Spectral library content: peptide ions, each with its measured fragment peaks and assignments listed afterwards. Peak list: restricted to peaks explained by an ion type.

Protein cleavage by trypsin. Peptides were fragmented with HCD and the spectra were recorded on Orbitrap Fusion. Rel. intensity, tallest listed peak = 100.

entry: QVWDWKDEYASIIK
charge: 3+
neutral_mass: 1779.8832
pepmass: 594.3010
mz: [147.1123,159.0912,187.1438,200.1389,210.1230,228.1337,260.1962,460.3125,511.2288,531.3494,626.8318,684.3459,694.4109,697.3094,777.3856,823.4529,938.4811]
intensity: [54,100,16,46,20,22,65,18,31,23,26,13,18,13,18,14,40]
ion: ["y1","imm W","y3++","a2","b2-H2O","b2","y2","y4","b4-H2O","y5","y10++","y11++","y6","b5-H2O","y12++","y7","y8"]
Estimated confidence: 99%